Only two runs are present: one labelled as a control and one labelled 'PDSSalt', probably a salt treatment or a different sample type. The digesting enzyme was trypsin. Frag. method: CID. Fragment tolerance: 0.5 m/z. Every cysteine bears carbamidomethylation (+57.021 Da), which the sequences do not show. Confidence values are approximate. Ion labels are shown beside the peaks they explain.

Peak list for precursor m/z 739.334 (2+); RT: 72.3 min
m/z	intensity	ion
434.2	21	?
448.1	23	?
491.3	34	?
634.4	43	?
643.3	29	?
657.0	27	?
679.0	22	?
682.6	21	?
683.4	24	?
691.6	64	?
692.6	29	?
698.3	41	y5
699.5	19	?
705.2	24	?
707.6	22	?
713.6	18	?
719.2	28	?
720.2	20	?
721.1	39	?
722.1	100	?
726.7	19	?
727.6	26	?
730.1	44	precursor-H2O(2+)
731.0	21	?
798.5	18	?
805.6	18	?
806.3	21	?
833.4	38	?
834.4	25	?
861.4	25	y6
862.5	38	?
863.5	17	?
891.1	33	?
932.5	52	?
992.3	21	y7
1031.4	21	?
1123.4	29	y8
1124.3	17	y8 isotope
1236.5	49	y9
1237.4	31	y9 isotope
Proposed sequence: LQLMMYNDM[+15.9949]FR
How sure: firm
Modified residues: oxidation on M9
Formula: C64H100N16O18S3
Intensity explained: 21%
Bonds covered: 5 of 10
Observed mass: 1476.653 Da
Residues the ladder does not order: L1-Q2, N7-R11